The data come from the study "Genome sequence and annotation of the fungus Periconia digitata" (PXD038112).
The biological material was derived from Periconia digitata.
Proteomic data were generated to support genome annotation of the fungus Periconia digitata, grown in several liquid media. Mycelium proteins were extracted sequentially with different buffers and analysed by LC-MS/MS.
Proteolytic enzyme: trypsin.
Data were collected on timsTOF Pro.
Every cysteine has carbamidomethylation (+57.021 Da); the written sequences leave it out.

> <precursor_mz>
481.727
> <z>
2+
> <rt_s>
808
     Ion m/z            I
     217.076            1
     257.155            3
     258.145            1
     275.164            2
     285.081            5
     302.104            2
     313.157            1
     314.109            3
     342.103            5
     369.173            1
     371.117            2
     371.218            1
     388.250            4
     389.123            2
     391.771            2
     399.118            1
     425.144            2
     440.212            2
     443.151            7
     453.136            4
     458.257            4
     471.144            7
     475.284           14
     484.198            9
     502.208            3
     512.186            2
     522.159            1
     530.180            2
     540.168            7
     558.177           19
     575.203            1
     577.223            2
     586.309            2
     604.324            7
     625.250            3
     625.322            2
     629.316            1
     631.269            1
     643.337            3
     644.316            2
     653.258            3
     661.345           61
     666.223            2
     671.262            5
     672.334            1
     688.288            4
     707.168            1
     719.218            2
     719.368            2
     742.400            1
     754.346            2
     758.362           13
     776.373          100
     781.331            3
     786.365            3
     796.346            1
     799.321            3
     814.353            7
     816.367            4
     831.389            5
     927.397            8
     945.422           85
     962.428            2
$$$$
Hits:
- WDGESLQK, probability 99%
Modifications: none | Theoretical neutral mass: 961.4505 Da | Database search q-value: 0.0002 | From protein: Major facilitator superfamily (MFS) profile domain-containing protein (PDIGIT_LOCUS10525, A0A9W4XMV5) | Protein's organism: Periconia digitata
Ions assigned:
y(3): 388.25
y(4): 475.28
y(5): 604.32
y(6): 661.35
y(7): 776.37
b(5): 575.20
b(6): 688.29
y(2)-NH3: 258.15
y(4)-NH3: 458.26
y(5)-H2O: 586.31
y(6)-H2O: 643.34
y(6)-NH3: 644.32
y(7)-H2O: 758.36
b(7)-NH3: 799.32